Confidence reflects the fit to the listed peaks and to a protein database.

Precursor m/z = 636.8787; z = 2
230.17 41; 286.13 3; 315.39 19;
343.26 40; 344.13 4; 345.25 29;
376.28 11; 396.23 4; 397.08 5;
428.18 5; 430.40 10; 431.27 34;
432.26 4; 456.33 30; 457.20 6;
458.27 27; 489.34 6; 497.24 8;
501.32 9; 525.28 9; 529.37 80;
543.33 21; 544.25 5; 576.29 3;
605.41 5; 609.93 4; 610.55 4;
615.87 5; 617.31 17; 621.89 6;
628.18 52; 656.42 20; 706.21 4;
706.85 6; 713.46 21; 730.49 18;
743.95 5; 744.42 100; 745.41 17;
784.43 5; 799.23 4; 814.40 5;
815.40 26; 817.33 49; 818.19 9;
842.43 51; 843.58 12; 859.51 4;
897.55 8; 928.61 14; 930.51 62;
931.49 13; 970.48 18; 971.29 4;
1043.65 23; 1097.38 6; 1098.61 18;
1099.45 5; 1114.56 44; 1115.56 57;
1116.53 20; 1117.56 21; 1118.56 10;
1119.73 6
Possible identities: {"(+229.16)-LLSLGEQQR": "99%"}
Elemental formula: C52[13C]4H98N15[15N]O17; Calculated mass: 1271.7400 Da; Mass error: +2.2 ppm; Share of listed intensity explained: 45%; Bond coverage: 8 of 8; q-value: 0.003; Neutral mass: 1271.743 Da; Order not shown by the fragments: none
Peak labels: 286.13 = y2-NH3; 315.39 = a1; 343.26 = b1; 431.27 = y3; 432.26 = y3 M+1; 456.33 = b2; 457.20 = b2 M+1; 525.28 = b3-H2O; 543.33 = b3; 544.25 = b3 M+1; 617.31 = y5; 628.18 = precursor-H2O++; 656.42 = b4; 713.46 = b5; 730.49 = y6; 817.33 = y7; 818.19 = y7 M+1; 842.43 = b6; 843.58 = b6 M+1; 930.51 = y8; 931.49 = y8 M+1; 970.48 = b7; 971.29 = b7 M+1; 1098.61 = b8; 1099.45 = b8 M+1

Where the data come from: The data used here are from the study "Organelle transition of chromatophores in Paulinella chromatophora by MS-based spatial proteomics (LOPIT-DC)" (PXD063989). Sample source (organism): Paulinella chromatophora. Sample conditions: material: cells; channels: 10 differential centrifugation fractions plus whole cell lysate. Protein digestion was performed with trypsin. Data were collected with CID fragmentation on Orbitrap Fusion Lumos. Fragment masses are of low resolution, good to about 0.5 m/z.